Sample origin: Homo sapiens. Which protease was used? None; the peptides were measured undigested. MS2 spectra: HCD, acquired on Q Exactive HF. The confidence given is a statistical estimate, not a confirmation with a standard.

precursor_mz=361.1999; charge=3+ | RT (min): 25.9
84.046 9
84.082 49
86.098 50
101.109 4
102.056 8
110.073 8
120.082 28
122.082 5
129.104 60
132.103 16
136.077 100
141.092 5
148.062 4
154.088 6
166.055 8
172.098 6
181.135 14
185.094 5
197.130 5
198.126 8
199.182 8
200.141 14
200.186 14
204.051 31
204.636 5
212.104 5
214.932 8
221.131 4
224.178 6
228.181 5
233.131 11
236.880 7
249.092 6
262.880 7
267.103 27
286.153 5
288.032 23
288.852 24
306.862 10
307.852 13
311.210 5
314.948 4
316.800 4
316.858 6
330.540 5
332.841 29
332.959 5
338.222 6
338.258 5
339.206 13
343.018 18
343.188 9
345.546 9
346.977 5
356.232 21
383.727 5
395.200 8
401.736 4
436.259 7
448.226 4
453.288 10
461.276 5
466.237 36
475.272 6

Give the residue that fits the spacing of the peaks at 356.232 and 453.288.
The gap comes to 97.056. The residue that fits is proline (P), residue mass 97.053.

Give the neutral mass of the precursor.
Neutral mass: 1080.578 Da; formula: (m/z − 1.00728) × 3.

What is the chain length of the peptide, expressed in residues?
9 residues in total.

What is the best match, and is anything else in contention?
1. KLNPYAKTM[Oxidation] | 99%

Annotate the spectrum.
166.055 y1, 267.103 y2, 395.200 y3, 466.237 y4, 356.232 b3, 453.288 b4, 102.056 y1-CH4SO, 249.092 y2-H2O, 448.226 y4-H2O, 224.178 b2-H2O, 338.222 b3-H2O, 339.206 b3-NH3, 436.259 b4-NH3, 101.109 a1, 84.082 immonium K-NH3, 86.098 immonium L/I, 136.077 immonium Y

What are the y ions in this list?
y1, y2, y3 and y4.